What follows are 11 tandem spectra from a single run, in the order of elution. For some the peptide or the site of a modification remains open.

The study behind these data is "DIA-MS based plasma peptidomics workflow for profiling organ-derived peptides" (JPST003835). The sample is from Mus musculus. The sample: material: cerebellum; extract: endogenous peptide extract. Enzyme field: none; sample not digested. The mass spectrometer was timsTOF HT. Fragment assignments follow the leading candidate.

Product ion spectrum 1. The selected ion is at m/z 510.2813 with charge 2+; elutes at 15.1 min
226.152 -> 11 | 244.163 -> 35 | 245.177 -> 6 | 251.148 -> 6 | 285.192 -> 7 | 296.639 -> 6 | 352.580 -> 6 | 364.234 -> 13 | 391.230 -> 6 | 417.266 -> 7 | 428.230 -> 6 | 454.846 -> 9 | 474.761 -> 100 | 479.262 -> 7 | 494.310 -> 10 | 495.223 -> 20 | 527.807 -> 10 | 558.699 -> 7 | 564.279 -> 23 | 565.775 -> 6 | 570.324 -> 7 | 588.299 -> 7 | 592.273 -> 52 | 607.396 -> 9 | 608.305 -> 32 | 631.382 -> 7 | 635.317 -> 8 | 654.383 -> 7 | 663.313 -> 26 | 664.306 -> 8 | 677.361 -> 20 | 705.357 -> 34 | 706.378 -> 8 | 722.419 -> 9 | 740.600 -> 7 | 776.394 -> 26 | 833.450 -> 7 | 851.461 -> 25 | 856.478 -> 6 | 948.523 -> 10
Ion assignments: y8^2+ (474.761) | int. PEDIH (592.273) | y2 (244.163) | int. PEDIHI (705.357) | b6 (663.313) | b7 (776.394) | y7 (851.461) | int. EDIH (495.223) | int. IHI (364.234) | y8 (948.523) | y4 (494.310) | y5 (607.396) | y6 (722.419) | a6 (635.317) | y7-18 (833.450) | int. DIHI (479.262) | int. IH (251.148)
Peptide: APEDIHIPK
Reliability: 99%

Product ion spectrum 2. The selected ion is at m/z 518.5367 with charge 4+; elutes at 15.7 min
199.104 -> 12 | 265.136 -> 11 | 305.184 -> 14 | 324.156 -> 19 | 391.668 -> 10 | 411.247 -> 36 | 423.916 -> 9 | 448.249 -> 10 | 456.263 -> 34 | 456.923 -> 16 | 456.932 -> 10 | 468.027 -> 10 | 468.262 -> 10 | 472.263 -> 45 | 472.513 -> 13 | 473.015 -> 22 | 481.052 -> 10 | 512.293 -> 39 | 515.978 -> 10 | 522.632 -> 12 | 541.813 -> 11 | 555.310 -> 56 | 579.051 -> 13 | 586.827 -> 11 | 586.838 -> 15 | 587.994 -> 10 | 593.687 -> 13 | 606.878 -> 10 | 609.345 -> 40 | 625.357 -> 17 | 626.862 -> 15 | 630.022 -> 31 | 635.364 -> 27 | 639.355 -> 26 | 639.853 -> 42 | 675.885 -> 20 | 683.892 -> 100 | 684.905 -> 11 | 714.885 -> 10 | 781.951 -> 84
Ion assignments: y13^2+ (683.892) | y15^2+ (781.951) | y18^4+ (472.263) | y5 (609.345) | y4 (512.293) | y3 (411.247) | y13^3+ (456.263) | y12^2+ (635.364) | int. PPE (324.156) | y11^2+ (586.838) | y18^4+ iso1 (472.513) | y12^3+ (423.916)
Peptide: NAPPEPVPPPRAAPAPTHVR
Reliability: 90%

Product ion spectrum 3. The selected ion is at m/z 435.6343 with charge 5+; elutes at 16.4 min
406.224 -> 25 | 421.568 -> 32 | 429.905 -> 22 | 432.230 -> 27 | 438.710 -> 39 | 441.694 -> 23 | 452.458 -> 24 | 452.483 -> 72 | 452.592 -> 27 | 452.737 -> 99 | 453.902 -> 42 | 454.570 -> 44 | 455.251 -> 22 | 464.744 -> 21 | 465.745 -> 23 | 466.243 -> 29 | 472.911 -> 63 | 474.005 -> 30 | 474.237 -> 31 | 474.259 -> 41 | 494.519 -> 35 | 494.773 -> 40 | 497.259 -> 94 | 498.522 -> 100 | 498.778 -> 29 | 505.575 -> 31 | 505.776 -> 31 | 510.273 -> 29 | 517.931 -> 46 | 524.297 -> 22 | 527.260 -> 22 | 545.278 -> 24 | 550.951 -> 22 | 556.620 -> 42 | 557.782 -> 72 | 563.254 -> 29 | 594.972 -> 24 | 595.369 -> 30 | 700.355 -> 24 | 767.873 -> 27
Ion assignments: b10-17^2+ (557.782) | b13^3+ (472.911) | b12^3+ (453.902) | b8^2+ (438.710) | y5 (595.369) | p-17^5+ (432.230) | y12^3+ (452.592) | b13-17^2+ (700.355) | y8^2+ (465.745) | b14^3+ (527.260)
Peptide: MRSRSNSGVRLDGYARLVH
Reliability: 90%

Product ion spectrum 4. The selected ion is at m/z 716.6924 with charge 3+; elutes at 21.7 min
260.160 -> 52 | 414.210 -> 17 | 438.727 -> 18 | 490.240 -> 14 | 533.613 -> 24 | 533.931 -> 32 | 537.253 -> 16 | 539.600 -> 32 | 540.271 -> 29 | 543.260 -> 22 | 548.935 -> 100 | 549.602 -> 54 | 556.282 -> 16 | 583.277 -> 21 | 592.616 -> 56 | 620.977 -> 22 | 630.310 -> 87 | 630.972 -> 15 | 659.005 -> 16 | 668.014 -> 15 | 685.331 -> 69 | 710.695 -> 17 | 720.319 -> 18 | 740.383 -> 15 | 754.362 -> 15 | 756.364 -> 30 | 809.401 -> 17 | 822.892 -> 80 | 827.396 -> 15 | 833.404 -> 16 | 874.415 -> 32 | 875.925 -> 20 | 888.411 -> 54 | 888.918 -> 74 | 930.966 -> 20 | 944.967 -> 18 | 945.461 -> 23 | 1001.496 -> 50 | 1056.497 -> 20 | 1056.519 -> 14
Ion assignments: b17^2+ (822.892) | b18^2+ iso1 (888.918) | b7 (685.331) | b18^2+ (888.411) | y2 (260.160) | b20^2+ (1001.496) | b8 (756.364) | b12 (1056.497) | p-18^3+ (710.695) | b6 (556.282) | b16^2+ (754.362) | b9 (827.396) | y8^2+ (490.240)
Peptide: RADVGGEAAGTAINHSHMLLQ
Reliability: 99%

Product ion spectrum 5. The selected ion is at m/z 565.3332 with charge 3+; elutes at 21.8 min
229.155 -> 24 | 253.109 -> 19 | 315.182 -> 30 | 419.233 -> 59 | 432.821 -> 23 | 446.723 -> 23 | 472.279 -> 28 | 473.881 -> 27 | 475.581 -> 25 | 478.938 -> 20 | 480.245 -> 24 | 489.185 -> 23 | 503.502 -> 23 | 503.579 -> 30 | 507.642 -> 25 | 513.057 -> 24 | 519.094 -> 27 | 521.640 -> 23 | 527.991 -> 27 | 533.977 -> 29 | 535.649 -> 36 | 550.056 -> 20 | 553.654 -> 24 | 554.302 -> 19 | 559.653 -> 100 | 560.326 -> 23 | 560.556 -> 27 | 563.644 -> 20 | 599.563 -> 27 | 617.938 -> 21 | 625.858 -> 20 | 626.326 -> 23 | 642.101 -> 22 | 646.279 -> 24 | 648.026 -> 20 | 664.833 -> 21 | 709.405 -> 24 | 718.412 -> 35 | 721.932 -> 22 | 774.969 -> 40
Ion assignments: p-17^3+ (559.653) | b7^2+ (419.233) | b12-17^2+ (709.405) | y12^2+ (721.932) | b10^2+ (625.858)
Peptide: NHLKSKEVWKALLQ
Reliability: 55%

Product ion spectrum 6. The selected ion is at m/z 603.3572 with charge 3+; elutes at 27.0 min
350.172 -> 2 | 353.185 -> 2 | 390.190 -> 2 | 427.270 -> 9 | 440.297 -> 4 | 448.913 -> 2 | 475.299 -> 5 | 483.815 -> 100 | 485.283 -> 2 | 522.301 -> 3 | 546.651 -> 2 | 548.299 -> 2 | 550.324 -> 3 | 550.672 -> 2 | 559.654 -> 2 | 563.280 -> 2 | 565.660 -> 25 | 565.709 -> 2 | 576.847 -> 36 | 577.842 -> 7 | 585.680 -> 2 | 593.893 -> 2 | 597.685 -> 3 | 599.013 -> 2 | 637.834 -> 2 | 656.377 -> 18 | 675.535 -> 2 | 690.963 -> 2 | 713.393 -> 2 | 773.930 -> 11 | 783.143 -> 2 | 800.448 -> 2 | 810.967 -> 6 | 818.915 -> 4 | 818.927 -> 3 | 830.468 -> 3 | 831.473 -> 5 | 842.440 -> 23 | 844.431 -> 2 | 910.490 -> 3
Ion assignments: y9^2+ (483.815) | y11^2+ (576.847) | b8 (842.440) | b6 (656.377) | b15-17^2+ (773.930) | y15-17^2+ (810.967) | y9-17^2+ (475.299) | b4 (440.297) | b16-17^2+ (830.468) | p-17^3+ (597.685) | b7 (713.393) | y15^3+ (546.651) | b10^2+ (548.299)
Peptide: AVLRTDGEPRARLGALL
Reliability: 90%

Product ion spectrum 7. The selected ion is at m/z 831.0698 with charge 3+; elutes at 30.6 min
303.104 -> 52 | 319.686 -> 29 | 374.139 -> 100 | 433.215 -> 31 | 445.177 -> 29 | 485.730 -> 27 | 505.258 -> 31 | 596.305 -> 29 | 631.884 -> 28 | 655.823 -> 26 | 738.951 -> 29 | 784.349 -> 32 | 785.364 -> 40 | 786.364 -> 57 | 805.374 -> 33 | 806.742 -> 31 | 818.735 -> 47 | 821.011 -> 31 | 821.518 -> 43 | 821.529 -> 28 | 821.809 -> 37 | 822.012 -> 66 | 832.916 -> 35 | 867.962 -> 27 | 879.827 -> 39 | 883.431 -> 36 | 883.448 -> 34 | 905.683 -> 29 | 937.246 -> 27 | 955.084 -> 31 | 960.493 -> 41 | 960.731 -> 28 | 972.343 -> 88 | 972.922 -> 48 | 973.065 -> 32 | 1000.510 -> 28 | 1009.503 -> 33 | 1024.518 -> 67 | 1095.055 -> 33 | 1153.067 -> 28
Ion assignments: b3 (374.139) | b7 (786.364) | b2 (303.104) | y9 (883.431) | y22^2+ (1095.055) | y8 (784.349) | y9-18^2+ (433.215) | b4 (445.177) | y10^2+ (485.730)
Peptide: (+42.01)-MEAAQGRLGPEPELSVGAEHQAAT
Reliability: 90%

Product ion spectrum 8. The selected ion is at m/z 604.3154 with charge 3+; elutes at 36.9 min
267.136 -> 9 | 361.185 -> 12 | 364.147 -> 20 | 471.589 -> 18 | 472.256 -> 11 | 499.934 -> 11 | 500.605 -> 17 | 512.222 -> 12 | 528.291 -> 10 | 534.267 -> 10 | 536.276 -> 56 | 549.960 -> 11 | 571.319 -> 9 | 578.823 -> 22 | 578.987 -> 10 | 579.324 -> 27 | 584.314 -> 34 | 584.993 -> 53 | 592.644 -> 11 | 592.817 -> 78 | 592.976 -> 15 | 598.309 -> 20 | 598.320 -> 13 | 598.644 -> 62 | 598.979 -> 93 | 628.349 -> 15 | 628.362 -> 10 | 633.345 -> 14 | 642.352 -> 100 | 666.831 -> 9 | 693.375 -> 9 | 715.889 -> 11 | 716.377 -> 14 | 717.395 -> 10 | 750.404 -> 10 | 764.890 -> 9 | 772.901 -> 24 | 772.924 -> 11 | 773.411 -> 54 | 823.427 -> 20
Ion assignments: b11^2+ (642.352) | p-17^3+ iso1 (598.979) | b10^2+ (592.817) | p-17^3+ (598.644) | b9^2+ (536.276) | b10-17^2+ (584.314) | b13^2+ (772.901) | p-18^3+ (598.309) | y3-17 (364.147) | b14^2+ (823.427) | b11-18^2+ (633.345) | int. VFN (361.185) | b12^2+ (715.889) | y2 (267.136)
Peptide: KSIRNLEDDIVFNTF
Reliability: 90%

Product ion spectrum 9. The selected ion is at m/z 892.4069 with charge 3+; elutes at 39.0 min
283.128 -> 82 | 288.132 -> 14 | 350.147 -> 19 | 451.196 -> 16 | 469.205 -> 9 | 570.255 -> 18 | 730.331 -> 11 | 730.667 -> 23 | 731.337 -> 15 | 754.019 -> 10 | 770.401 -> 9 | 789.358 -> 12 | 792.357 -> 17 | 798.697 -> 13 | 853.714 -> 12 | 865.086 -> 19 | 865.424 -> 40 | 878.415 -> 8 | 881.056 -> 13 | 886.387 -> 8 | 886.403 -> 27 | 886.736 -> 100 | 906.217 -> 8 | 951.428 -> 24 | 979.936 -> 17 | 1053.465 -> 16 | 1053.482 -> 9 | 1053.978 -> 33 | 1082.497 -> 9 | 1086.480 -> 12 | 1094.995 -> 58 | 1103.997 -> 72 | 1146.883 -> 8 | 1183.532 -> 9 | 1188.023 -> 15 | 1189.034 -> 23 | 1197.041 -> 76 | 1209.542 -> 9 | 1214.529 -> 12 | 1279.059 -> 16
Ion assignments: p-17^3+ (886.736) | y2 (283.128) | b20^2+ (1197.041) | b19^2+ (1103.997) | b19-18^2+ (1094.995) | p-18^3+ (886.403) | b16^2+ (951.428) | int. WY (350.147) | y4 (570.255) | b17^2+ (979.936) | y3-18 (451.196) | b20-18^2+ (1188.023) | int. TW (288.132) | b18^2+ (1053.482) | y3 (469.205)
Peptide: EMYGLRTKEEMSNANFGFTWYT
Reliability: 60%

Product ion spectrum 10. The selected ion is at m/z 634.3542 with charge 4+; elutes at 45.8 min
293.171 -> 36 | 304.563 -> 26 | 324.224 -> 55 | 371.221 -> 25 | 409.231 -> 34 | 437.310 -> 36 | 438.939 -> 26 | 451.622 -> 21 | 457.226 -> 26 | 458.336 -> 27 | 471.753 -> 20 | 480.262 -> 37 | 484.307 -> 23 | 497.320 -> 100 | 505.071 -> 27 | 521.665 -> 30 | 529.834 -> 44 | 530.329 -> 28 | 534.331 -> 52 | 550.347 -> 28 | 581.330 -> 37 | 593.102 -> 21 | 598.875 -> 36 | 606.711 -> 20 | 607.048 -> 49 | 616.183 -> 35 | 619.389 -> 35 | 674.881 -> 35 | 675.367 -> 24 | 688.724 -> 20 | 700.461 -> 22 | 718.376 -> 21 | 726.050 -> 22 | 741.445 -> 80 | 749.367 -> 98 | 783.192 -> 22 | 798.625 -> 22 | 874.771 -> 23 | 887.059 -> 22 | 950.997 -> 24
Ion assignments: b5 (497.320) | y6 (749.367) | b7 (741.445) | b9^2+ (480.262) | int. IPLL (437.310) | y11^2+ (674.881) | y3 (409.231) | b7^2+ (371.221) | b9-17^2+ (471.753)
Peptide: ARVVAPFMSNIPLLLYPQDHPR
Reliability: 90%

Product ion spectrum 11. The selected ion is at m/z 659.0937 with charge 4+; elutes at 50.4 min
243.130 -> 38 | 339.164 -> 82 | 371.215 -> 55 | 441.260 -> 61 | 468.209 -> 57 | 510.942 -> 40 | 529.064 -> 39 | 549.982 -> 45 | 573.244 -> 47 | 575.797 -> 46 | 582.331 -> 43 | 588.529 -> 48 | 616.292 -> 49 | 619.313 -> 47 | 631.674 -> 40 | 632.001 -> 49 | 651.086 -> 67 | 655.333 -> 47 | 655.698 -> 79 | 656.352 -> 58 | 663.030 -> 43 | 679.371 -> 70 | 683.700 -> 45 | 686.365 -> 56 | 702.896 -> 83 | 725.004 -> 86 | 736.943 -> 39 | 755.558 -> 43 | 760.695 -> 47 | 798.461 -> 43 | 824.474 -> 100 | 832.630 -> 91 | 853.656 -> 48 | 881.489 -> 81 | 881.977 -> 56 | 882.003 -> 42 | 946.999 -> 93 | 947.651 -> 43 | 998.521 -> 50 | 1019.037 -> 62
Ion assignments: y16^2+ (946.999) | y12^2+ (702.896) | y15^2+ (881.489) | b4-18 (468.209) | y10^2+ (582.331) | y16^3+ (631.674) | b2 (243.130)
Peptide: ELENLAAMDLELQKIAEKFSQRG
Reliability: 60%